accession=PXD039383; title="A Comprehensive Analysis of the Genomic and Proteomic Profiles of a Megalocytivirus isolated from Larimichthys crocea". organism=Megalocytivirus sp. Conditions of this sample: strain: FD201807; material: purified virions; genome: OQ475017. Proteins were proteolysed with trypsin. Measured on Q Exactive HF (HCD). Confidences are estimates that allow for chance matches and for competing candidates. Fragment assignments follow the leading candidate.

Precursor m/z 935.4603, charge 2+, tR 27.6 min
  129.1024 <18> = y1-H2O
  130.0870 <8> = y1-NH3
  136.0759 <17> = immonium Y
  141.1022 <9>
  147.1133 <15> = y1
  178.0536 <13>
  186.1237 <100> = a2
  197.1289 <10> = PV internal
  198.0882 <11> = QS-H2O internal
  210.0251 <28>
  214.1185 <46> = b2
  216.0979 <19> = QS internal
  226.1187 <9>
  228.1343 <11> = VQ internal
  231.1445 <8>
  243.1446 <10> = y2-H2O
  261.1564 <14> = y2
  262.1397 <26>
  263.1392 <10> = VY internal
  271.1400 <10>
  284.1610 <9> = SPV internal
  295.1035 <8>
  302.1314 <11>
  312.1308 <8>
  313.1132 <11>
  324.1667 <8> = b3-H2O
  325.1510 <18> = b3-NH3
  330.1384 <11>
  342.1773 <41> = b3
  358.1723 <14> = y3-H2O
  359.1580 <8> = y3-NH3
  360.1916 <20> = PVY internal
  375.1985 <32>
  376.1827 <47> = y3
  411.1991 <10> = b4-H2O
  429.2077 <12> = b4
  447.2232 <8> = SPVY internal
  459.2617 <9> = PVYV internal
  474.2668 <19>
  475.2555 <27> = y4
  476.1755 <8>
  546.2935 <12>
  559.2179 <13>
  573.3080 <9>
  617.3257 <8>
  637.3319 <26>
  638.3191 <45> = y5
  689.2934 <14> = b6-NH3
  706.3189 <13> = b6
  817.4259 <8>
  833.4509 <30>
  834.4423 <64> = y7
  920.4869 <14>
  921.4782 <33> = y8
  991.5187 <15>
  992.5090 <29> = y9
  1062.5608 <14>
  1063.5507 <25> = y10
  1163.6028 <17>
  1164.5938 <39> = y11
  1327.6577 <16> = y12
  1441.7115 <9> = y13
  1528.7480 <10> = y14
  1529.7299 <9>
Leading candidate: NVQSNYTAASPVYVN(+0.98)NK [likely, 70%]; NVQSNYTAASPVYVNN(+0.98)K [long shot, 20%]
These differ only in where the modification sits.
Measured neutral mass: 1868.906 Da